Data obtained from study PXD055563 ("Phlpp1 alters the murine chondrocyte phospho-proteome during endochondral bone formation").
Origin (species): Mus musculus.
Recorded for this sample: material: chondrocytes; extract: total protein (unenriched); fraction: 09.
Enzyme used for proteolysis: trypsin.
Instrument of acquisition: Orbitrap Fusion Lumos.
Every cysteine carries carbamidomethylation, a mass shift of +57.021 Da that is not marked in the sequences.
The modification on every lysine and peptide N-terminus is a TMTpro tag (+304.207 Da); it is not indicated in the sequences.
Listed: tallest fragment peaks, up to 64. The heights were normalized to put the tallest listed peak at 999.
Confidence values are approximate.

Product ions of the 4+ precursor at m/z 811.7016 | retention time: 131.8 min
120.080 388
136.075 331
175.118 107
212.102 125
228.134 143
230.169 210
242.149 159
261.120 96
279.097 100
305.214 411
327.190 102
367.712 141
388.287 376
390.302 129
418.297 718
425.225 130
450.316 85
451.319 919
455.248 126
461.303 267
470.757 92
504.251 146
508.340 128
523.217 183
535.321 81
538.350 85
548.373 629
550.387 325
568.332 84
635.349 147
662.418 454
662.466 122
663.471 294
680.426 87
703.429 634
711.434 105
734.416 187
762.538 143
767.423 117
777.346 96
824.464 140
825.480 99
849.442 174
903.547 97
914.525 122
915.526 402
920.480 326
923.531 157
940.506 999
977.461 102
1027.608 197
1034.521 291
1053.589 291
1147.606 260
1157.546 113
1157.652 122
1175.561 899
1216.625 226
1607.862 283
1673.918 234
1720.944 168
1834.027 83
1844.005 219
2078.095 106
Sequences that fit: {"LPFYDLLDELIKPTSLASDNSQR": 0.99}
Molecular formula: C134[13C]14H237N31[15N]4O45; Calculated monoisotopic mass: 3242.7684 Da; Mass error: +2.7 ppm; Explained intensity: 40%; Protein's organism: Mus musculus; Measured neutral mass: 3242.777 Da; Order not fixed by the main ion series: P2-F3, D8-E9, P13-T14, S15-L16, A17-D19, N20-Q22
Marked peaks: 940.506: b5, 1175.561: y11, 418.297: b1, 662.418: b3, 305.214: cleaved tag, 120.080: immonium F, 136.075: immonium Y, 1053.589: b6, 1607.862: y12, 523.217: int. PFYD, 1720.944: y13, 504.251: y4, 390.302: a1, 1157.546: y11-H2O, 175.118: y1, 2078.095: y16, 977.461: y9, 825.480: b4, 777.346: y7, 1834.027: y14
Looks chimeric with: GCIVDANLSVLNLVIVK (3+), giving 451.319: y1, 550.387: y2, 635.349: b3, 663.471: y3, 734.416: b4, 762.538: y4, 849.442: b5, 920.480: b6, 1034.521: b7, 1147.606: b8, 1673.918: b13